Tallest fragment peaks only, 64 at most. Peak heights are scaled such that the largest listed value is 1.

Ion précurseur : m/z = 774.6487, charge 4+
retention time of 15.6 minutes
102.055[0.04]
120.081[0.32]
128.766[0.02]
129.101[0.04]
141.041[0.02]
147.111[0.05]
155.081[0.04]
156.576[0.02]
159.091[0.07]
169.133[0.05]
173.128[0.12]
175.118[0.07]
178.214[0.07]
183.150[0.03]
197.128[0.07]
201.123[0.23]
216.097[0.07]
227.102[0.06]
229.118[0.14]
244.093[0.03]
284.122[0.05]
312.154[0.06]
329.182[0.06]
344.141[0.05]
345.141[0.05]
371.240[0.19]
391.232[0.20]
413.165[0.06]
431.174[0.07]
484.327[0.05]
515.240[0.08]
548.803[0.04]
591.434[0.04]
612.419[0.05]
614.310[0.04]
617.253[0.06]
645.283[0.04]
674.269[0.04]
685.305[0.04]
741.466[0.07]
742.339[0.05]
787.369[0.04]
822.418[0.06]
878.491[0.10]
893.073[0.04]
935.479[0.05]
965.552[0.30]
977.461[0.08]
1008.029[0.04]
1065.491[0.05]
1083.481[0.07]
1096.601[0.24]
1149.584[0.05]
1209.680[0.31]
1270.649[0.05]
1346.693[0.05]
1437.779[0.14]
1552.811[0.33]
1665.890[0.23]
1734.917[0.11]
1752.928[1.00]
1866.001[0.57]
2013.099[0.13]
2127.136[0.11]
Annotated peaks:
mz,ion
175.118,y1
371.240,y3
484.327,y4
612.419,y5
741.466,y6
965.552,y8
1096.601,y9
548.803,y9 2+
1209.680,y10
1437.779,y12
1552.811,y13
1665.890,y14
1752.928,y15
1866.001,y16
2013.099,y17
2127.136,y18
229.118,b2
614.310,b7
1083.481,b11
1734.917,y15-H2O
1065.491,b11-H2O
201.123,a2
155.081,internal GP
169.133,internal PV-CO
197.128,internal PV
216.097,internal SGA
227.102,internal PE
244.093,internal EN
284.122,internal GPE
329.182,internal SGAL
345.141,internal ESGA
413.165,internal GPEE
431.174,internal SLDD
617.253,internal PEENF
102.055,Imm-E
120.081,Imm-F
Candidate: VESGALGPEENFLSLDDILMSHEKLPVR (99%)
Chemical formula: C136H219N35O45S; Calculated mass: 3094.5645 Da; Error: +0.4 ppm; Matched intensity: 77%; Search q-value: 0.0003; Order not fixed by the main ion series: V1-E2, S3-G7, P8-E10, D17-I18, S21-H22, P26-V27

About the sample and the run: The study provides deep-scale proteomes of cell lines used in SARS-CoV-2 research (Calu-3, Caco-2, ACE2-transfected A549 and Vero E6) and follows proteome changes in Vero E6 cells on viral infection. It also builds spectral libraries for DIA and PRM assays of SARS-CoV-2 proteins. Protease used: trypsin. These spectra were measured on Orbitrap Fusion Lumos.